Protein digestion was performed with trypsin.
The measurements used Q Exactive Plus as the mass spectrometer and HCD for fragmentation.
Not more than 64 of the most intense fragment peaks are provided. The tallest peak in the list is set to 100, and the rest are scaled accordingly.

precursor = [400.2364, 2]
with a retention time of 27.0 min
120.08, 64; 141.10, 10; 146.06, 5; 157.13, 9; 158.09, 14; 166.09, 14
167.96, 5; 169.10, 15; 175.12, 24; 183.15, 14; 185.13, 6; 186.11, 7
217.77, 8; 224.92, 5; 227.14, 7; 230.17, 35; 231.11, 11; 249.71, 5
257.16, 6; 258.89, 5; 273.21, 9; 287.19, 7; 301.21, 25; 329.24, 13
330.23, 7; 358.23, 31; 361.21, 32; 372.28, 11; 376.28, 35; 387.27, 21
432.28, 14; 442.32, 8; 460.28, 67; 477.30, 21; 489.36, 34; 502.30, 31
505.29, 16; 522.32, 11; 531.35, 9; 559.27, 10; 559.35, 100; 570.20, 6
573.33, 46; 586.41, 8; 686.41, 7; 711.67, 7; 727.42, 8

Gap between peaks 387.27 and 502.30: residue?
The gap amounts to 115.03; the matching residue is aspartate (D) at residue mass 115.03.

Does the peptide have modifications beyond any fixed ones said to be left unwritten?
Yes, list acetylation on the N-terminus.

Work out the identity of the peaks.
175.12 y1 +R, 387.27 y3 +IV, 502.30 y4 +D, 573.33 y5 +A, 227.14 b2 +[Acetyl]-AL, 158.09 y1-NH3, 257.16 y2-NH3

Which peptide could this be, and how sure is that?
[Acetyl]-ALADIVR
Conf.: 0.99
Other contenders: none

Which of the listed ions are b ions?
b2.

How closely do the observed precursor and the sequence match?
Calculated m/z: 400.2373; error: -2.1 ppm.

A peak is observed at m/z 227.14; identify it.
The identity of the m/z 227.14 peak is b2: the first 2 residues (AL), charge 1+.